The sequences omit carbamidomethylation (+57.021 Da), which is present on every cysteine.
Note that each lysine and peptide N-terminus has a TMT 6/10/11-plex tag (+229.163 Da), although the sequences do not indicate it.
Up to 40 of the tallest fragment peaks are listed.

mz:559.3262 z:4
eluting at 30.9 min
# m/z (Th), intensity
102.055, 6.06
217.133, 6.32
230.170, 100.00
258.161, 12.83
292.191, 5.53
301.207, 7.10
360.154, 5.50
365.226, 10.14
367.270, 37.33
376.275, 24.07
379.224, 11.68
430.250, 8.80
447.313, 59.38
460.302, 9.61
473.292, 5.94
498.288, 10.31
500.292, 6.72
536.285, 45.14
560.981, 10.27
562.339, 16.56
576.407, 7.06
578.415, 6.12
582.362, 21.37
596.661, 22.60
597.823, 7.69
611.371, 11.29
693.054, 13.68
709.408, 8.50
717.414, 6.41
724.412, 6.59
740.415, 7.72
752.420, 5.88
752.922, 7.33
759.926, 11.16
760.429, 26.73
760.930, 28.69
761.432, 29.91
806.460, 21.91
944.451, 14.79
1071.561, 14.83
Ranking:
1. ERIEAQN[Deamidated]KPFDAK (secure)
Modified residues: deamidation on N7; Mass error: +3.7 ppm; Neutral mass: 2233.276 Da; Stretches of unproven order: E1-R2, I3-E4, A5-N7
Fragment ions:
  376.275 y1
  447.313 y2
  562.339 y3
  709.408 y4
  806.460 y5
  582.362 y6^2+
  258.161 b2^2+
  379.224 b4^2+
  1071.561 b7
  536.285 b7^2+
  596.661 b11^3+
  498.288 b2-NH3
  611.371 b3-NH3
  740.415 b4-NH3
  360.154 internal PFD
  473.292 internal N[Deamidated]K
  717.414 internal N[Deamidated]KPF
  102.055 Imm-E
  230.170 intact tag

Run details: The sample originates from Mus musculus. Conditions of this sample: strain: C57BL/6 background; material: tibialis anterior muscle; health: mixed: healthy and Duchenne muscular dystrophy models; multiplexed genotypes: wild type, mdx, mdx52 (3 mice each); fraction: IEF fraction 63. Enzymatic digestion was performed using trypsin. Note that the data were acquired on Q Exactive with HCD fragmentation.